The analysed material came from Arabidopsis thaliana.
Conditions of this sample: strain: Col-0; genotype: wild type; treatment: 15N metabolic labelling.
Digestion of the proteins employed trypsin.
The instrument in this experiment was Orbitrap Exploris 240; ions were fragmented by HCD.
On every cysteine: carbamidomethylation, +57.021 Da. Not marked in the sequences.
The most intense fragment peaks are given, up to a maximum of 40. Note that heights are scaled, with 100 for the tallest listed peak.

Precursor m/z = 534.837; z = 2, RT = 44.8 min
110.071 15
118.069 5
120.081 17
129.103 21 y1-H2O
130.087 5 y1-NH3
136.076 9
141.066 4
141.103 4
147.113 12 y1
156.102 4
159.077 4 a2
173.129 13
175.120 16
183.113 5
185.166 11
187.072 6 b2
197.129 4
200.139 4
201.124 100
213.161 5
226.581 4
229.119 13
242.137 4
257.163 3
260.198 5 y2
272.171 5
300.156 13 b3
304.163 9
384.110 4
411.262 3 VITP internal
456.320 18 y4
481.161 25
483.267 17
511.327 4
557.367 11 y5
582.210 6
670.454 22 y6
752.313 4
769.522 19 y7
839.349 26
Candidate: ADIVITPVIK [confident]
Mods: none; Molecular formula: C50H89N11O14; Calculated monoisotopic mass: 1067.6590 Da; Cleavages seen: 7 of 9; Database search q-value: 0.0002; Source protein: Metallo-hydrolase/oxidoreductase superfamily protein (T3M22.5, Q9C535); Location: 256-265; Species: Arabidopsis thaliana